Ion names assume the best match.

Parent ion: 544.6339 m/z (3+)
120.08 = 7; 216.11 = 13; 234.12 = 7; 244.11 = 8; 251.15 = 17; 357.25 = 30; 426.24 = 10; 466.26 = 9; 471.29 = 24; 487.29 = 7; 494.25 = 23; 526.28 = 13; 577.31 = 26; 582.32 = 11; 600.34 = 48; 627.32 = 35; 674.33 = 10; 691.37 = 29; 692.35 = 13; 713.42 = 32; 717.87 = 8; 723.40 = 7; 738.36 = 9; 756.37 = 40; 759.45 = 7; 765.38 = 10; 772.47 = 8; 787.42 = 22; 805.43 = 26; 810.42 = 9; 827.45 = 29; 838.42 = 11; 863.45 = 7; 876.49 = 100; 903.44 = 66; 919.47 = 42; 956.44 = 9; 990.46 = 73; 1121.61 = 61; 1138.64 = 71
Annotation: 357.25 = y3 | 471.29 = y4 | 600.34 = y5 | 713.42 = y6 | 827.45 = y7 | 1138.64 = y10 | 244.11 = b2 | 494.25 = b4 | 692.35 = b6 | 805.43 = b7 | 919.47 = b8 | 582.32 = y5-18 | 810.42 = y7-17 | 1121.61 = y10-17 | 674.33 = b6-18 | 787.42 = b7-18 | 216.11 = a2 | 466.26 = a4 | 251.15 = int LH | 426.24 = int PTLN
Top candidate: GWLHPTLNLENPIK 99%
Modified residues: none
Molecular formula: C76H118N20O20
Calculated monoisotopic mass: 1630.8831 Da
Explained intensity: 51%
Bonds covered: 8 of 13
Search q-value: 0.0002
Precursor neutral mass: 1630.880 Da
Residues the ladder does not order: G1-W2, L3-H4, P5-T6, P12-K14

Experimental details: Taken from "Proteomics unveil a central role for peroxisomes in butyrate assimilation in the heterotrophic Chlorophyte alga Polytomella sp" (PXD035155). The material is from Polytomella sp. SAG 198.80. Sample details: strain: SAG 198.80; material: cells; medium: HBP medium with butyrate (1 gC/L); time: exponential growth phase. The digestion used trypsin. The mass spectrometer used for acquisition was Q Exactive HF.